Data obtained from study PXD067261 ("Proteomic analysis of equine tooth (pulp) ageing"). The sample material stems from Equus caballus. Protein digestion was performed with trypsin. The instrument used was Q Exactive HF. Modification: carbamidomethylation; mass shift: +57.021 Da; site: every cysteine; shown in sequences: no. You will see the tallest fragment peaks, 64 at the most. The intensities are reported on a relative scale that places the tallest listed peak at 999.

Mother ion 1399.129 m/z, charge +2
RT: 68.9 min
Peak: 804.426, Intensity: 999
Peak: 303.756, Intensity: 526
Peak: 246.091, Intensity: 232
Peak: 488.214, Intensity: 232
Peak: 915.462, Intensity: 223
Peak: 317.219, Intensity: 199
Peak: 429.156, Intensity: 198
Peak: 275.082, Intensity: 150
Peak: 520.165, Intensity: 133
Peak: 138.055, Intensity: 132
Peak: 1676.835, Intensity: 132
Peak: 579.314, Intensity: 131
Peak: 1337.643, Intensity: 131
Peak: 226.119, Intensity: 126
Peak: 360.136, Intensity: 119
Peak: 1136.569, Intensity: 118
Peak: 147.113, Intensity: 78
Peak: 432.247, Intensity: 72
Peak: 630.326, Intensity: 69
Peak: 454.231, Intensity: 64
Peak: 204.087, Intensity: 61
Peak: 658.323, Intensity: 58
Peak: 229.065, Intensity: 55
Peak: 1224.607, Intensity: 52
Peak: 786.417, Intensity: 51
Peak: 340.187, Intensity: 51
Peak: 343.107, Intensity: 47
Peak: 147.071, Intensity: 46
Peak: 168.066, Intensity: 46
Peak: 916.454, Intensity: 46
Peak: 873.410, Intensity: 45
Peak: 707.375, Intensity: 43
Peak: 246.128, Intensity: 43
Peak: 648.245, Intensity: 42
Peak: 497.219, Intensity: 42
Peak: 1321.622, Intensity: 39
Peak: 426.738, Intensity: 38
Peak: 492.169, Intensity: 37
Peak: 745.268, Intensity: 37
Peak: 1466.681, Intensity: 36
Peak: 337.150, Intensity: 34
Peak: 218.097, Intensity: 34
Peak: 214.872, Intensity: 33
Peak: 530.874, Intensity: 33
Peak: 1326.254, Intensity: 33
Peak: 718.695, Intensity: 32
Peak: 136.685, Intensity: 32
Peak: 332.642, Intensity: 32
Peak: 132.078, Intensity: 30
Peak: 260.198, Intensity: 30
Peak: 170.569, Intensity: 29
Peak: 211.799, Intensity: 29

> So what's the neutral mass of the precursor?
Using (m/z − 1.00728) × 2, the mass is 2796.243 Da.

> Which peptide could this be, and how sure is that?
NMNCIEMGGNPLENSGFQPGAFDGLK (secure, 99%)

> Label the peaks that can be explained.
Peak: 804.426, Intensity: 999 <y8>
Peak: 303.756, Intensity: 526 <?>
Peak: 246.091, Intensity: 232 <b2>
Peak: 488.214, Intensity: 232 <internal PGAFD>
Peak: 915.462, Intensity: 223 <y9-NH3>
Peak: 317.219, Intensity: 199 <y3>
Peak: 429.156, Intensity: 198 <?>
Peak: 275.082, Intensity: 150 <internal NC>
Peak: 520.165, Intensity: 133 <b4>
Peak: 138.055, Intensity: 132 <?>
Peak: 1676.835, Intensity: 132 <y16>
Peak: 579.314, Intensity: 131 <y5>
Peak: 1337.643, Intensity: 131 <y13>
Peak: 226.119, Intensity: 126 <internal QP>
Peak: 360.136, Intensity: 119 <b3>
Peak: 1136.569, Intensity: 118 <y11>
Peak: 147.113, Intensity: 78 <y1>
Peak: 432.247, Intensity: 72 <y4>
Peak: 630.326, Intensity: 69 <?>
Peak: 454.231, Intensity: 64 <internal NPLE>
Peak: 204.087, Intensity: 61 <?>
Peak: 658.323, Intensity: 58 <?>
Peak: 229.065, Intensity: 55 <b2-NH3>
Peak: 1224.607, Intensity: 52 <?>
Peak: 786.417, Intensity: 51 <y8-H2O>
Peak: 340.187, Intensity: 51 <internal PLE>
Peak: 343.107, Intensity: 47 <b3-NH3>
Peak: 147.071, Intensity: 46 <?>
Peak: 168.066, Intensity: 46 <?>
Peak: 916.454, Intensity: 46 <?>
Peak: 873.410, Intensity: 45 <?>
Peak: 707.375, Intensity: 43 <y7>
Peak: 246.128, Intensity: 43 <?>
Peak: 648.245, Intensity: 42 <?>
Peak: 497.219, Intensity: 42 <?>
Peak: 1321.622, Intensity: 39 <?>
Peak: 426.738, Intensity: 38 <?>
Peak: 492.169, Intensity: 37 <a4>
Peak: 745.268, Intensity: 37 <b6-NH3>
Peak: 1466.681, Intensity: 36 <y14>
Peak: 337.150, Intensity: 34 <?>
Peak: 218.097, Intensity: 34 <a2>
Peak: 214.872, Intensity: 33 <?>
Peak: 530.874, Intensity: 33 <?>
Peak: 1326.254, Intensity: 33 <?>
Peak: 718.695, Intensity: 32 <?>
Peak: 136.685, Intensity: 32 <?>
Peak: 332.642, Intensity: 32 <?>
Peak: 132.078, Intensity: 30 <?>
Peak: 260.198, Intensity: 30 <y2>
Peak: 170.569, Intensity: 29 <?>
Peak: 211.799, Intensity: 29 <?>

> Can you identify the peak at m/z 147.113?
It is y1 at m/z 147.113: the last residue (K), charge 1+.